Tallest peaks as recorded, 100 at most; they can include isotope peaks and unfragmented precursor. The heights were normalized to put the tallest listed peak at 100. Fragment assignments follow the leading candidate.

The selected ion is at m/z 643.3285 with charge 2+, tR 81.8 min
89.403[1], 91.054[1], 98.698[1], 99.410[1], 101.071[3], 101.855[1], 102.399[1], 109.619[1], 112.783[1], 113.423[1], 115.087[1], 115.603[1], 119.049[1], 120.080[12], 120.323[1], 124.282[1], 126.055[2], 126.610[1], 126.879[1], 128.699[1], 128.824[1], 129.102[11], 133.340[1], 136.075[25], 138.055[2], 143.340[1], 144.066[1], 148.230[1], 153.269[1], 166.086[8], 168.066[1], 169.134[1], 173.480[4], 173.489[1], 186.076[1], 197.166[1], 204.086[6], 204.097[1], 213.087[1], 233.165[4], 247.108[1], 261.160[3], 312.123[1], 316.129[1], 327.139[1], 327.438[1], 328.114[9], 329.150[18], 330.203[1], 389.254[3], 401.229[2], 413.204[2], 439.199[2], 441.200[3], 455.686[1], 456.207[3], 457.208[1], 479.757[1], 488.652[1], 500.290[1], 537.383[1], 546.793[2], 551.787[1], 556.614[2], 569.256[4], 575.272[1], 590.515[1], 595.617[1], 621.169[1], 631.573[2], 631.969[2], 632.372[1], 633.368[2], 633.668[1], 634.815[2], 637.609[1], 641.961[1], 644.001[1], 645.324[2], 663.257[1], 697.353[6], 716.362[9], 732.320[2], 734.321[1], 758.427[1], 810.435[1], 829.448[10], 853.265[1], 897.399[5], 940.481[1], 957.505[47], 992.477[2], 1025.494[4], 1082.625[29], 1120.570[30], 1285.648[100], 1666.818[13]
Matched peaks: 166.086 y1 +F; 329.150 y2 +Y; 897.399 y7; 1025.494 y8 +K; 261.160 b2 +FL; 389.254 b3 +K; 716.362 b6 +PDD; 829.448 b7 +I; 957.505 b8 +Q; 1120.570 b9 +Y; 439.199 y3-H2O; 940.481 b8-NH3; 551.787 b9-H2O(2+); 233.165 a2; 634.815 precursor-NH3(2+); 1285.648 precursor; 213.087 internal PD; 328.114 internal PDD; 441.200 internal PDDI; 456.207 internal KPDD; 569.256 internal PDDIQ; 732.320 internal PDDIQY; 101.071 imm(Q); 120.080 imm(F); 136.075 imm(Y); 457.208 internal KPDD+i
What it could be: {"FLKPDDIQYF": "99%"}
Formula: C63H88N12O17
Share of listed intensity explained: 70%
Backbone bonds with an ion: 6 of 9
Source protein: Splicing factor 3B subunit 1 (SF3B1, O75533)
Precursor neutral mass: 1284.642 Da
Residues the ladder does not order: F1-L2, P4-D6

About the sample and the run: Source species: Homo sapiens. Sample conditions: run type: fraction series; strain: SK-N-MC expressing HLA-A*02:01; material: cells; health: Ewing sarcoma; treatment: untreated; extract: HLA class I peptides (bb7.2 immunoprecipitation); fraction: 8. No enzymatic digestion preceded the measurement of these peptides. Note that the instrument was Orbitrap Fusion.